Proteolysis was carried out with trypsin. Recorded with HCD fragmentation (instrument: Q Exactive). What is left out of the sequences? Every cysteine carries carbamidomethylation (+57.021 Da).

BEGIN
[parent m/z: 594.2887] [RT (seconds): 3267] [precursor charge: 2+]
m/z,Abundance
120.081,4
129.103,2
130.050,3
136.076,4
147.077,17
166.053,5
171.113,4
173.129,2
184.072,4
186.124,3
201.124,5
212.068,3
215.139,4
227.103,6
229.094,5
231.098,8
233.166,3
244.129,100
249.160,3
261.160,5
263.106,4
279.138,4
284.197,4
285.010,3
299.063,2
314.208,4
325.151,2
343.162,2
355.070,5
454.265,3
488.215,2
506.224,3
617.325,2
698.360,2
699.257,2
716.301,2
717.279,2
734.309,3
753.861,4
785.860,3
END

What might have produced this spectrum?
NNPTGSYPLPQ, 99%

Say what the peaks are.
ion	m/z
y_2	244.129
y_1	147.077
y_2-NH3	227.103
b_2	229.094
Imm-Y	136.076
b_2-NH3	212.068
y_4	454.265
b_7	734.309
int PTGSY	506.224
y_1-NH3	130.050
int PTGS	343.162
b_7-NH3	717.279
b_7-H2O	716.301
y_5	617.325